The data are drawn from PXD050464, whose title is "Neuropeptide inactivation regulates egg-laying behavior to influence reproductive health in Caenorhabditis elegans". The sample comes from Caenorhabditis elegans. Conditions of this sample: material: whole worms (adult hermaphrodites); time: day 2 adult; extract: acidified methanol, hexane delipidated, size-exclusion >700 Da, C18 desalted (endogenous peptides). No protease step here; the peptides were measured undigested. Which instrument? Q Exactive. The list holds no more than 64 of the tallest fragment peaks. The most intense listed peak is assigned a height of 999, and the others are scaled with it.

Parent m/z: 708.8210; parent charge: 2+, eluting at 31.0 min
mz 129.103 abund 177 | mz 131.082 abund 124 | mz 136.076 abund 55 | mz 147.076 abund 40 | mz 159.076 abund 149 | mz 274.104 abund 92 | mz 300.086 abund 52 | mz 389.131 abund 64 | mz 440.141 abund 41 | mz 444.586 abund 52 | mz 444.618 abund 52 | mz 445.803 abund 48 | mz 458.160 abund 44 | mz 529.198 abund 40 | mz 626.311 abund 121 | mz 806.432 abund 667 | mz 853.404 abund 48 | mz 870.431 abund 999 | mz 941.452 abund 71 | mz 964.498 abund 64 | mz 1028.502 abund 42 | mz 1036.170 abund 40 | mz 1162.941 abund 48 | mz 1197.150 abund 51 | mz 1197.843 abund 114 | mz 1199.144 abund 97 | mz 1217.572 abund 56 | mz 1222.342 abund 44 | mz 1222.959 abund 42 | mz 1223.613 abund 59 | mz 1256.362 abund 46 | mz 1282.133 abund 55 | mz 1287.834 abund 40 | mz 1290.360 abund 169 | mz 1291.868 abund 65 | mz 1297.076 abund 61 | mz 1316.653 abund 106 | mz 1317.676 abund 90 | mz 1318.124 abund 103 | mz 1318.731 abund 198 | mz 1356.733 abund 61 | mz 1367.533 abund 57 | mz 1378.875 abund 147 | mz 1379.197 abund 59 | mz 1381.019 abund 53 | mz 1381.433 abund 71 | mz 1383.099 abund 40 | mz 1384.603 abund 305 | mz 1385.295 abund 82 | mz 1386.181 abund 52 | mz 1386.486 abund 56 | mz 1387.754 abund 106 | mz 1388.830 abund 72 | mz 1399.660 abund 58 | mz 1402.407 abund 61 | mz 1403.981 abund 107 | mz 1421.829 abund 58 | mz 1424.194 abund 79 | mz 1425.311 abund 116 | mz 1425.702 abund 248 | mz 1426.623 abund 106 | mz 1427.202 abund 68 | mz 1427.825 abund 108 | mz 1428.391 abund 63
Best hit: SADDSAPFGTM(ox)RF-(amid)
How sure: 0.90
Lower-ranked matches: none in contention
Error: +9.5 ppm
Matched intensity: 35%
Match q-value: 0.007
Source protein: FMRFamide-like neuropeptides 3 (flp-3, Q23212)
Location: 159-171
Protein's organism: Caenorhabditis elegans
Order not shown by the fragments: S1-A2, S5-A6, P7-F8, G9-F13
Peaks accounted for: y7 (870.431), y7-CH4SO (806.432), b2 (159.076), a2 (131.082), y5 (626.311), b3 (274.104), b4 (389.131), y9-CH4SO (964.498), y7-NH3 (853.404), y9 (1028.502)